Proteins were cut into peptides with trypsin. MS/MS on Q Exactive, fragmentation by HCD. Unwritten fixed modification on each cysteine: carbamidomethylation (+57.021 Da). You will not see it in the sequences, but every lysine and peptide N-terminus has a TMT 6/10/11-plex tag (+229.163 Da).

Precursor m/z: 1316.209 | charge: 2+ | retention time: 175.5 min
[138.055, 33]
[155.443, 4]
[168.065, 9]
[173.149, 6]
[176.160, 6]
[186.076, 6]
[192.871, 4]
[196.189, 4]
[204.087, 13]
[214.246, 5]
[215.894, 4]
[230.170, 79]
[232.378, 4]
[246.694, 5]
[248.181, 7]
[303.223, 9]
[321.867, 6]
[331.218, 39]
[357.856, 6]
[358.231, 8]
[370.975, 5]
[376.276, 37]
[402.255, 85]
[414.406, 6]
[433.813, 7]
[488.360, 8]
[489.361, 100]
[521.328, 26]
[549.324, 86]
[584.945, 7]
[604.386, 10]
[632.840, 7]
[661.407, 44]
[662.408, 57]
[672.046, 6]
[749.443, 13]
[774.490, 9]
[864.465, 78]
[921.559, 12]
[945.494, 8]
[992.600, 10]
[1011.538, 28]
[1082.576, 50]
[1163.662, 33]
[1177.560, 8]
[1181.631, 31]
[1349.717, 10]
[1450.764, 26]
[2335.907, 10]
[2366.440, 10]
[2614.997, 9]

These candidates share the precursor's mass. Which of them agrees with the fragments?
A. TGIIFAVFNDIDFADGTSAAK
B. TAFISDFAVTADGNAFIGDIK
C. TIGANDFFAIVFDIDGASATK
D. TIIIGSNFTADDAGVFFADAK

The answer is B.

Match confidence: 0.99
Annotation:
- cleaved tag, 230.170
- a1, 303.223
- b1, 331.218
- y1, 376.276
- b2, 402.255
- y2, 489.361
- a3, 521.328
- b3, 549.324
- y3, 604.386
- y4, 661.407
- b4, 662.408
- b5, 749.443
- y5, 774.490
- b6, 864.465
- y6, 921.559
- y7, 992.600
- b7, 1011.538
- b8, 1082.576
- y9, 1163.662
- b9, 1181.631
- y11, 1349.717
- y12, 1450.764